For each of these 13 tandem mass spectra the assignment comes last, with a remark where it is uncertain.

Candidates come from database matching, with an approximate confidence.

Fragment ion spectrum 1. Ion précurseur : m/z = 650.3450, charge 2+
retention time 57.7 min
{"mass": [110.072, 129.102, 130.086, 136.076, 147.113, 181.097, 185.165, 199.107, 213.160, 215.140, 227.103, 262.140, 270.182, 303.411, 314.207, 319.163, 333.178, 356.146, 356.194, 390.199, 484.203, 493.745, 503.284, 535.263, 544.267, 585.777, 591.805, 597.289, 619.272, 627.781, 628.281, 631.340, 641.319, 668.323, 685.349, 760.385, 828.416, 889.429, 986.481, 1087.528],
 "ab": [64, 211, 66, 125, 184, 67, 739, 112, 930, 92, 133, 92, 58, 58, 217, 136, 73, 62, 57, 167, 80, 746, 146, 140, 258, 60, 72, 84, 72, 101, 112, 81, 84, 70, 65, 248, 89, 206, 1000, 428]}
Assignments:
  147.113 y1 +K
  319.163 y2 +D(+57.02)
  390.199 y3 +A
  503.284 y4 +L
  631.340 y5 +Q
  760.385 y6 +E
  889.429 y7 +E
  986.481 y8 +P
  493.745 y8(2+)
  1087.528 y9 +T
  544.267 y9(2+)
  213.160 b2 +VL
  314.207 b3 +T
  129.102 y1-18
  130.086 y1-17
  535.263 y9-18(2+)
  591.805 y10-18(2+)
  185.165 a2
  181.097 int(TP-18)
  199.107 int(TP)
  215.140 int(LT)
  227.103 int(PE)
  356.146 int(PEE)
  484.203 int(PEEQ)
  597.289 int(PEEQL)
  668.323 int(PEEQLA)
Potential peptides: {"VLTPEEQLAD(+57.02)K": "moderate"}

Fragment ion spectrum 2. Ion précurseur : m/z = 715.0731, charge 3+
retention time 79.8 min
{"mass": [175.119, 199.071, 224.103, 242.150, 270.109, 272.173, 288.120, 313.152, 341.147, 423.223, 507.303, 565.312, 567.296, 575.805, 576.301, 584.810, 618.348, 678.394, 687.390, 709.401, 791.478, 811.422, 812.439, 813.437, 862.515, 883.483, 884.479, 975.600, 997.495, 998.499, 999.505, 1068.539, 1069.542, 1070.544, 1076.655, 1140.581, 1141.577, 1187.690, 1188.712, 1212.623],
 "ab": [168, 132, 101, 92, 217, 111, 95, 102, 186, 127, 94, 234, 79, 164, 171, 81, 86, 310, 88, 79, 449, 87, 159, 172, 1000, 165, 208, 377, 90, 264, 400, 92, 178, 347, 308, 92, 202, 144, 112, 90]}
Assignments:
  175.119 y1 +R
  565.312 y4 +NIY
  678.394 y5 +L
  791.478 y6 +L
  862.515 y7 +A
  975.600 y8 +I
  1076.655 y9 +T
  507.303 b4
  584.810 b10(2+)
  1187.690 y10-17
  687.390 b6-18
  575.805 b10-18(2+)
  576.301 b10-17(2+)
  709.401 precursor-17(3+)
Potential peptides: {"LHNK(+14.02)PTFSQTIALLNIYR": "very weak"}

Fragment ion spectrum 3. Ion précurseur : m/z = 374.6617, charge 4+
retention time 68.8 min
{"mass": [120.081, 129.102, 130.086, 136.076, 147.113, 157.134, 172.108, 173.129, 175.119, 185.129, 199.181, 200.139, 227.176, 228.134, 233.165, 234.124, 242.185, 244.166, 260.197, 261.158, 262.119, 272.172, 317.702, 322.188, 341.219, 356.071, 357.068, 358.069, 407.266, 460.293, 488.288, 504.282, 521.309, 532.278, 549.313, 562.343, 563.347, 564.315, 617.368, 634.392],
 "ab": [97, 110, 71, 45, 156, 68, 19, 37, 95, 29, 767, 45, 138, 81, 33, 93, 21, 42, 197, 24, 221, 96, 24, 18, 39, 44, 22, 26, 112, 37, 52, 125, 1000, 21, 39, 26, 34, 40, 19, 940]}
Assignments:
  147.113 y1 +K
  260.197 y2 +L
  563.347 y5 +TTT
  129.102 y1-18
  130.086 y1-17
  242.185 y2-18
  136.076 immonium Y
Potential peptides: {"C(+57.02)TM(+15.99)C(+57.02)NYSTTTLK": "very weak"}

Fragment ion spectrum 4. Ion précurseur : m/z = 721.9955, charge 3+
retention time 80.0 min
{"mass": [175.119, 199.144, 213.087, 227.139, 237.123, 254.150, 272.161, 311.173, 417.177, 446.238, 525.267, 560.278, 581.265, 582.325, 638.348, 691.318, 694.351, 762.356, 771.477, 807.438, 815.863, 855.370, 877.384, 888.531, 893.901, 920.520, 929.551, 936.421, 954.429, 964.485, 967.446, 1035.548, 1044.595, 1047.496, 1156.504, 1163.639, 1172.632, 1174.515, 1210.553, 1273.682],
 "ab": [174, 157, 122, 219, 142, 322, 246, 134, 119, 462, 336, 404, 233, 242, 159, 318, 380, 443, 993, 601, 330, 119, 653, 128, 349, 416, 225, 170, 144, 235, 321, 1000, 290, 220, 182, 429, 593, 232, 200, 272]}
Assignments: -
Potential peptides: none found

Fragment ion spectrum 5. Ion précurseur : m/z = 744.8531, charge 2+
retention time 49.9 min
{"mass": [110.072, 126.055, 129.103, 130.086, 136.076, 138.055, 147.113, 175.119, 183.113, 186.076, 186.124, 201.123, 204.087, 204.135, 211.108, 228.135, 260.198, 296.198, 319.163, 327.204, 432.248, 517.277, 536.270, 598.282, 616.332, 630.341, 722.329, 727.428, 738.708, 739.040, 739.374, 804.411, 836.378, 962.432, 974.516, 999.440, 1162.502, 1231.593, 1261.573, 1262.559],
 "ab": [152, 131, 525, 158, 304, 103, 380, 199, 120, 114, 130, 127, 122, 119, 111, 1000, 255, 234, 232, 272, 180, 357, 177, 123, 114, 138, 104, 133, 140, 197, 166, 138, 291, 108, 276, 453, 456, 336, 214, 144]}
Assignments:
  147.113 y1 +K
  536.270 y5
  722.329 y6 +E(+57.02)
  836.378 y7 +N
  999.440 y8 +Y
  1162.502 y9 +Y
  1261.573 y10 +V
  228.135 b2 +IN
  327.204 b3 +V
  129.103 y1-18
  130.086 y1-17
  211.108 b2-17
  136.076 immonium Y
Potential peptides: {"INVYYNE(+57.02)SSSQK": "strong"}
Theoretical neutral mass: 1487.6892 Da
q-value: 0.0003
Protein match: Tubulin beta-6 chain (TUBB6, Q9BUF5)

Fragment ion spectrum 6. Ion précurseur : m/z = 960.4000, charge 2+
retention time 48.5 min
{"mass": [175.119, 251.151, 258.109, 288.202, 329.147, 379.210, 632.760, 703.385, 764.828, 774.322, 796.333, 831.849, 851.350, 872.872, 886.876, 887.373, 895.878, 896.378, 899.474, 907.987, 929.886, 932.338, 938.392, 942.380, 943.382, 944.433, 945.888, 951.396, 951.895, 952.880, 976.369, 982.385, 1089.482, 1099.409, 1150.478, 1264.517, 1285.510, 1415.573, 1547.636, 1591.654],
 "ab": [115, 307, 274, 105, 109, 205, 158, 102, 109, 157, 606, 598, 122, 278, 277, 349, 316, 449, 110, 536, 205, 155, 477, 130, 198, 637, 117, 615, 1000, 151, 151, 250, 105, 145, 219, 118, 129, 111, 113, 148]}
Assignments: -
Potential peptides: unidentified

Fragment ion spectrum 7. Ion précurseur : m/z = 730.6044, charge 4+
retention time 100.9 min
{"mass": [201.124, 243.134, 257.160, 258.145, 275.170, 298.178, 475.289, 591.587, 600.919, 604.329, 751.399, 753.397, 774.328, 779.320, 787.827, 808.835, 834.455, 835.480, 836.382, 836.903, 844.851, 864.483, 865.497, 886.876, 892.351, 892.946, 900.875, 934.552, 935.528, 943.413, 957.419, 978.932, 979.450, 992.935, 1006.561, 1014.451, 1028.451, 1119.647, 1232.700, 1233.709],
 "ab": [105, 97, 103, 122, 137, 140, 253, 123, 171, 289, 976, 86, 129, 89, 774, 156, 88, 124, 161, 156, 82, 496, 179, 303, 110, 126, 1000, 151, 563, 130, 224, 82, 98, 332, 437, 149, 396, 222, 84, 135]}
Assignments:
  275.170 y2 +QK
  475.289 y4 +SI
  604.329 y5 +E
  751.399 y6 +F
  864.483 y7 +I
  935.528 y8 +A
  1006.561 y9 +A
  1119.647 y10 +L
  892.946 y16(2+)
  298.178 b3 +SPL
  257.160 y2-18
  258.145 y2-17
Potential peptides: {"SPLMSEFQSQISSNPELAAIFESIQK with a potassium ion in place of a proton (+37.956 Da); the site is not settled": "weak"}

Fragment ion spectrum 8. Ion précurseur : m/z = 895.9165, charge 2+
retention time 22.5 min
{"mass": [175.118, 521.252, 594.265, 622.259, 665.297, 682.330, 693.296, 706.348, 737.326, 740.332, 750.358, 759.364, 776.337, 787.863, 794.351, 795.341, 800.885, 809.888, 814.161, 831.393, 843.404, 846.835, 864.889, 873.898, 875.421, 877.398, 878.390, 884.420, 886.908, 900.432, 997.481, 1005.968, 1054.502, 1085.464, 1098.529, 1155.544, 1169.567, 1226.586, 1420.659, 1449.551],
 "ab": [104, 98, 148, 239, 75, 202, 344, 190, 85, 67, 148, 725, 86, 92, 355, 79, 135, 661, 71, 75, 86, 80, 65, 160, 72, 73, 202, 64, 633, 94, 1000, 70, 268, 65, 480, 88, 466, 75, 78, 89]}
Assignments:
  175.118 y1 +R
  706.348 y8
  843.404 y9 +H
  900.432 y10 +G
  997.481 y11 +P
  1098.529 y12 +T
  1169.567 y13 +A
  682.330 y14(2+) +H(+57.02)
  1420.659 y15 +G
  759.364 y16(2+) +P
  809.888 y17(2+) +T
  622.259 b6
  693.296 b7 +A
  794.351 b8 +T
  750.358 y16-18(2+)
  800.885 y17-18(2+)
  776.337 b8-18
  594.265 a6
  665.297 a7
  886.908 precursor-18(2+)
Potential peptides: {"GDTPGH(+57.02)ATPGHGGATSSAR": "moderate"}

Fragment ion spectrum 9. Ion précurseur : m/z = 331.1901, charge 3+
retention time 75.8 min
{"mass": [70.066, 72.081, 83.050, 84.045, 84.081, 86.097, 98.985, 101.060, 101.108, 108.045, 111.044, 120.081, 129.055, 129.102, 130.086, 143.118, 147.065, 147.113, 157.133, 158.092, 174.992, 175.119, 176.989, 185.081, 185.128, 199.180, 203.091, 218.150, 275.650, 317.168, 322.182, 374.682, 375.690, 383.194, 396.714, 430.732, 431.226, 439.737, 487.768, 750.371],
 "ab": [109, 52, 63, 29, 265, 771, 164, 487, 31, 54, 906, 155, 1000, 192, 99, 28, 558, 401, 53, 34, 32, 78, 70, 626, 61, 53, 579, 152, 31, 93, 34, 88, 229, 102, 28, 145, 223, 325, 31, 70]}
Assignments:
  147.113 y1 +K
  218.150 y2 +A
  383.194 y7(2+)
  439.737 y8(2+) +I
  129.102 y1-18
  130.086 y1-17
  374.682 y7-17(2+)
  430.732 y8-18(2+)
  431.226 y8-17(2+)
  199.180 a2
  84.045 immonium E-18
  84.081 immonium K-17
  86.097 immonium L/I
  101.108 immonium K
Potential peptides: {"LILEN(-17.03)HAAK": "weak"}

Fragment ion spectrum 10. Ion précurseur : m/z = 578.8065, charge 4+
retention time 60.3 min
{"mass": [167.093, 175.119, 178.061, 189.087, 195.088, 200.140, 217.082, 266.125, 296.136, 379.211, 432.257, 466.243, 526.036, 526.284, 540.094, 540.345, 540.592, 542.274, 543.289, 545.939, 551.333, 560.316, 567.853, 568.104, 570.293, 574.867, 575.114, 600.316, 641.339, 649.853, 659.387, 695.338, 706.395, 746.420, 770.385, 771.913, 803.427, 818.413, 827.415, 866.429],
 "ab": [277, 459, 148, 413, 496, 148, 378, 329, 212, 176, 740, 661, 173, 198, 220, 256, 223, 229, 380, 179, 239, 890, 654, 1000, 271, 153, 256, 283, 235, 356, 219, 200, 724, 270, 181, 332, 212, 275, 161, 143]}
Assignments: -
Potential peptides: no confident match

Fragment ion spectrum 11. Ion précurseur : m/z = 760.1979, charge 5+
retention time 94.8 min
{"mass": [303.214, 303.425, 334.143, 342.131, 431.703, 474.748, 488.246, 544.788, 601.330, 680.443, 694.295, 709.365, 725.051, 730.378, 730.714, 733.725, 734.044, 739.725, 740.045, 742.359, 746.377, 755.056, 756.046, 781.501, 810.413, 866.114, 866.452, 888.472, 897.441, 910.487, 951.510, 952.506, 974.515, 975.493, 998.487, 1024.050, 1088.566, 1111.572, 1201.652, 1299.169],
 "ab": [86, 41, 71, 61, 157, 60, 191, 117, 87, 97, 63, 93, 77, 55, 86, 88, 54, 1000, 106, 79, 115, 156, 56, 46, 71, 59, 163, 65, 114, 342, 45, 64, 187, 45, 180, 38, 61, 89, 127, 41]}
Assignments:
  303.214 y2 +KR
  709.365 y6
  810.413 y7 +T
  897.441 y8 +S
  998.487 y9 +T
  1111.572 y10 +L
  866.114 y23(3+)
  431.703 b7(2+)
  975.493 b8 +I
  488.246 b8(2+)
  1088.566 b9 +I
  544.788 b9(2+)
  1201.652 b10 +I
  601.330 b10(2+)
  910.487 y16-17(2+)
  342.131 int(PED)
  866.452 y23(3+)+i
Potential peptides: {"IHC(+71.04)SVHNIIIPEDFSIADKIQQILTSTGFSDKR": "very weak"}

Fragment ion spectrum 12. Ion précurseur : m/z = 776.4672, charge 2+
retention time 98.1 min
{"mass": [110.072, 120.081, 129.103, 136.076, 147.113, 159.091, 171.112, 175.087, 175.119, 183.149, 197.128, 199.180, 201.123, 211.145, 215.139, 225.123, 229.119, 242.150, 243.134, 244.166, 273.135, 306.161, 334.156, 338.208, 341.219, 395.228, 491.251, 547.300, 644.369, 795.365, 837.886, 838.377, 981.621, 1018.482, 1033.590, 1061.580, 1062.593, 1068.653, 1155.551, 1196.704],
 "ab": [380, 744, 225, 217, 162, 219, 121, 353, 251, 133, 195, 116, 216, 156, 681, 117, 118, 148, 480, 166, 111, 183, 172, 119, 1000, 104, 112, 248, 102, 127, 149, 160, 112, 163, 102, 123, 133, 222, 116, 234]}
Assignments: -
Potential peptides: not identified

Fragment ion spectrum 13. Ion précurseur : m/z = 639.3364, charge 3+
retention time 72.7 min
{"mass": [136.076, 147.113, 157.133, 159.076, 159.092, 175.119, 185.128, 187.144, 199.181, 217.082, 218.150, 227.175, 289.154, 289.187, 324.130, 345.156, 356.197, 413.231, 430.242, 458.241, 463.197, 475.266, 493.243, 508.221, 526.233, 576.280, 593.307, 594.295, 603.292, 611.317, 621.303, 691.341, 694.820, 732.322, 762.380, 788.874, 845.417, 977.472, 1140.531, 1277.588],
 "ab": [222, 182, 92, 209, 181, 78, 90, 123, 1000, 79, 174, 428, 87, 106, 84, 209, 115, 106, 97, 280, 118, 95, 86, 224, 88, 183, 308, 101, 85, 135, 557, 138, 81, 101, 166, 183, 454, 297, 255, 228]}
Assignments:
  147.113 y1 +K
  218.150 y2 +A
  289.187 y3 +A
  475.266 y4 +W
  691.341 y6 +SE
  762.380 y7 +A
  977.472 y9 +SQ
  1140.531 y10 +Y
  1277.588 y11 +H
  788.874 y13(2+) +LE(+57.02)
  845.417 y14(2+) +I
  227.175 b2 +LI
  458.241 y4-17
  199.181 a2
  159.076 int(AS)
  217.082 int(SE)
  324.130 int(E(+57.02)H)
  136.076 immonium Y
  159.092 immonium W
Potential peptides: {"LIILE(+57.02)HYSQASEWAAK": "weak", "LIILEH(+57.02)YSQASEWAAK": "very weak"}

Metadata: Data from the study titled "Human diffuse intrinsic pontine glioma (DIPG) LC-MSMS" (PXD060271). The sample is from Homo sapiens. Recorded for this sample: material: cells; extract: anti-Flag immunoprecipitation. Proteolytic enzyme: trypsin. Run on Q Exactive HF, fragmented with HCD.